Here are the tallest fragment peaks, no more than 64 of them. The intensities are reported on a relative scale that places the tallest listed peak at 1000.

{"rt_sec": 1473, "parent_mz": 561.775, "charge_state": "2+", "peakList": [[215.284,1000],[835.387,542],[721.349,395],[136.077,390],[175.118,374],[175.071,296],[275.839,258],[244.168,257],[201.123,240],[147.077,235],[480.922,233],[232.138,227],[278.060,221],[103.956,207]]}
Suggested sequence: SSINFDQSPK, probability 0.90
Molecular formula: C48H75N13O18; Intensity explained: 35%; Bond coverage: 4 of 9; Residues the ladder does not order: F5-S8, P9-K10
Interpreted peaks: {"a2": 147.077, "b2": 175.071, "y2": 244.168, "y6": 721.349, "y7": 835.387}

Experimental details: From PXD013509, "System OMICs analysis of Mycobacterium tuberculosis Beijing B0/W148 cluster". Derived from Mycobacterium tuberculosis. Cells grown statically in Middlebrook 7H9 with OADC, bead-beating lysis, SDS/DTT, 1D SDS-PAGE, in-gel trypsin digestion (fractionated or total load), C18 cleanup; nano-LC C18 with Q Exactive HF, data-dependent top-25 HCD. Conditions of this sample: material: cells; medium: Middlebrook 7H9 with OADC; extract: whole-cell lysate, in-gel trypsin digest. Cleavage enzyme: trypsin.